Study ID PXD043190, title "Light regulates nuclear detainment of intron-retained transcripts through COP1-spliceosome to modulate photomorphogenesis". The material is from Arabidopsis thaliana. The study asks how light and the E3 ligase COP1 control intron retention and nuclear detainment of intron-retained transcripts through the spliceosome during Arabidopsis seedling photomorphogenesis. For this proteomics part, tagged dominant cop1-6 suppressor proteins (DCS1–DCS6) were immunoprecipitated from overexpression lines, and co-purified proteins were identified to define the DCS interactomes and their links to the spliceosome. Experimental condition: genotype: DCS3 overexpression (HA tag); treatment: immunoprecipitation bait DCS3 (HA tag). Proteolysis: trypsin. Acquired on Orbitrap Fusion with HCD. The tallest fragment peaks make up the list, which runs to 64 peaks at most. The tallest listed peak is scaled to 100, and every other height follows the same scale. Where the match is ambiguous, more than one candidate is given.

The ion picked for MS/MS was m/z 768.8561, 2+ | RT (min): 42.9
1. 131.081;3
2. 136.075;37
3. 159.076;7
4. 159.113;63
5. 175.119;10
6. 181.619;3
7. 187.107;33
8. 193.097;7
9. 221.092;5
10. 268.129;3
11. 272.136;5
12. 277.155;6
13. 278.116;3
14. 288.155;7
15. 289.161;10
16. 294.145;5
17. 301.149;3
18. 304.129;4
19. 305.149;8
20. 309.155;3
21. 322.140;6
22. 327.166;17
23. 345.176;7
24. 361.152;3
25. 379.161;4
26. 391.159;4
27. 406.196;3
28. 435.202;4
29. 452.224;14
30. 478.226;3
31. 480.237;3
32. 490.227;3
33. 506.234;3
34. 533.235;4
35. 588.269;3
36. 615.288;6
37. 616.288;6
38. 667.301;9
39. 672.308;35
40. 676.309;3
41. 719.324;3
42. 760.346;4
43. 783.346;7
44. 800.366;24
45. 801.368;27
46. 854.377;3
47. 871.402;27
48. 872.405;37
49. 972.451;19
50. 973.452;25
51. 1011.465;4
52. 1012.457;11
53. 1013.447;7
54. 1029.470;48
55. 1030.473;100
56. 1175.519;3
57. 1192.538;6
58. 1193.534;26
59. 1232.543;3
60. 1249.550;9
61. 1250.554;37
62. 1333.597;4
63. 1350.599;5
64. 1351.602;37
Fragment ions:
y1 175.12
y2 289.16
y3 452.22
y4 615.29
y5 672.31
y6 800.37
y7 871.40
y8 972.45
y9 1029.47
y10 1192.54
y11 1249.55
y12 1350.60
b2 187.11
b3 288.16
b4 345.18
y2-17 272.14
y3-17 435.20
y6-17 783.35
y7-17 854.38
y9-18 1011.47
y9-18^2 506.23
y10-17 1175.52
b4-18 327.17
b5-18 490.23
a2 159.11
p-17^2 760.35
internal TG-28 131.08
internal TG 159.08
internal GY-28 193.10
internal GY 221.09
internal TAQ 301.15
internal TGY-18 304.13
internal TGY 322.14
internal TGYG 379.16
Imm-Y 136.08
Rank 1: SVTGYGTAQGYYNR [confident]
PTMs: none
Chemical formula: C67H97N19O23
Mass error: -1.8 ppm
Share of listed intensity explained: 54%
Bonds covered: 12 of 13
Measured neutral mass: 1535.698 Da